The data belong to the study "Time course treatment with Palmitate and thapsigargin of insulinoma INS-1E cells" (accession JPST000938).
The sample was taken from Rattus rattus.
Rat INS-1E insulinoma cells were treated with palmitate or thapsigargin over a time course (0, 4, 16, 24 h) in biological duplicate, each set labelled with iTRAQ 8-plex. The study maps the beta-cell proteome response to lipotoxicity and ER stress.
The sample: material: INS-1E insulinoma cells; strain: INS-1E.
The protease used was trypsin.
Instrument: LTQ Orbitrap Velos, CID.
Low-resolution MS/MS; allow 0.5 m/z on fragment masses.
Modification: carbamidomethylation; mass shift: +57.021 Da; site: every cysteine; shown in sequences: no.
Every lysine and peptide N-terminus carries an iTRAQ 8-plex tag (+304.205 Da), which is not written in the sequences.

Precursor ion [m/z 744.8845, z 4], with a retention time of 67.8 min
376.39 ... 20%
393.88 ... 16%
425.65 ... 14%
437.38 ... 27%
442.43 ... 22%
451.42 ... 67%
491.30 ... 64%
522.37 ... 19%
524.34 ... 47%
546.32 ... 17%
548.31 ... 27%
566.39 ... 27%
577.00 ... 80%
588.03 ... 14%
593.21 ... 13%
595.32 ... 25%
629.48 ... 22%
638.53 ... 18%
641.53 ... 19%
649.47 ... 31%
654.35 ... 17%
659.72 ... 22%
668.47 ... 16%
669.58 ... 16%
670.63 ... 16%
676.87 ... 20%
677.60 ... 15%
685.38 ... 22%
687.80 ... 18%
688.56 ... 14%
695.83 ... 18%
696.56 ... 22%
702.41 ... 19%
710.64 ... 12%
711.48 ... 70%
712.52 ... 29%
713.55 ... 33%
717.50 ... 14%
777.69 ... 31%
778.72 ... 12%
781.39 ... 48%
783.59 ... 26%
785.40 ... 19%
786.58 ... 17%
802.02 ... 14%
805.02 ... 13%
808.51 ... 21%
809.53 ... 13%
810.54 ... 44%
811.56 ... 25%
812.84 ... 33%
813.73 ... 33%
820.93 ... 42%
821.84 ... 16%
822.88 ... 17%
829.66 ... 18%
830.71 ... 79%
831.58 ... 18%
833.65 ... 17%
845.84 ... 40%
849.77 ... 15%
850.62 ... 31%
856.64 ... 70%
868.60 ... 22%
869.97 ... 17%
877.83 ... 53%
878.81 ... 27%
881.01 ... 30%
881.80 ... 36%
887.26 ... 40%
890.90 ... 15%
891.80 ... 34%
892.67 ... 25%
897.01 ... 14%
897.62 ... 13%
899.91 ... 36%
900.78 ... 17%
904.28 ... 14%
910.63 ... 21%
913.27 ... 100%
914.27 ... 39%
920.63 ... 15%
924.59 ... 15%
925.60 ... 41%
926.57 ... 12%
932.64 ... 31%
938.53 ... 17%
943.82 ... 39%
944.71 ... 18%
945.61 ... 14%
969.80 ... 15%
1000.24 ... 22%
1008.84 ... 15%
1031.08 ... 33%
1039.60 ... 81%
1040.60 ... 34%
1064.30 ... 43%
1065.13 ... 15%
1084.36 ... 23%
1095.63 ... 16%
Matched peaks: 376.39 b1; 451.42 y1; 491.30 b2; 548.31 b3; 566.39 y2; 711.48 b4; 713.55 y3; 777.69 y10²⁺; 810.54 b5; 811.56 b5 isotope; 830.71 b13²⁺; 850.62 y4; 877.83 y12²⁺; 887.26 b14²⁺; 913.27 y13²⁺; 925.60 b6; 926.57 b6 isotope; 943.82 b15²⁺; 969.80 y14²⁺; 1000.24 b16²⁺; 1039.60 b7; 1040.60 b7 isotope; 1064.30 b17²⁺; 1084.36 y16²⁺
Putative peptide: ADGYVDNLAEAVDLLLQHM[+15.9949]DK and a sodium ion in place of a proton (+21.982 Da), position not fixed by the fragments
Posterior probability: 85%
Alternative assignments: none in contention